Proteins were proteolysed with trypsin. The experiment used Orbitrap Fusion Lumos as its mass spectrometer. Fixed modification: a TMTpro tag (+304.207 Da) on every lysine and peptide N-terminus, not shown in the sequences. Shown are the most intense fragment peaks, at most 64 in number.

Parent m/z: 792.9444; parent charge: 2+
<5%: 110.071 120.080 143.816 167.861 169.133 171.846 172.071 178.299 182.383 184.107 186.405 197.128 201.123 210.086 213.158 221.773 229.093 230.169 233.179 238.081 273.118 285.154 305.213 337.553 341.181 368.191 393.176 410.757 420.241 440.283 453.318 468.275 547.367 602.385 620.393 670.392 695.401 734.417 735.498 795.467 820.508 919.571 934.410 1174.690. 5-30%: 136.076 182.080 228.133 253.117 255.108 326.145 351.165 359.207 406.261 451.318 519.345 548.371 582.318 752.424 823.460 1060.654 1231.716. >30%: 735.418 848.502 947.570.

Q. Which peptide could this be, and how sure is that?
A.
1. TITDIVLNGTAY, 0.99

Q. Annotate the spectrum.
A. 136.08 (Imm-Y), 172.07 (int(NG)), 182.08 (y1), 213.16 (int(IV)), 228.13 (int(LN)), 253.12 (y2), 255.11 (int(NGT-H2O)), 273.12 (int(NGT)), 285.15 (int(LNG)), 305.21 (cleaved tag), 393.18 (y4-H2O), 406.26 (b1), 440.28 (int(IVLN)), 519.35 (b2), 602.39 (b3-H2O), 620.39 (b3), 735.42 (b4), 820.51 (a5), 848.50 (b5), 919.57 (a6), 947.57 (b6), 1060.65 (b7), 1174.69 (b8), 1231.72 (b9)

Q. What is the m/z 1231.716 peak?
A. Peak at m/z 1231.716, assigned b9: the first 9 residues (TITDIVLNG), charge 1+.

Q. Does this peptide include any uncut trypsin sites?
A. There are none.

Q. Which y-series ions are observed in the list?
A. y1 and y2.

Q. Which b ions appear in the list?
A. b1, b2, b3, b4, b5, b6, b7, b8 and b9.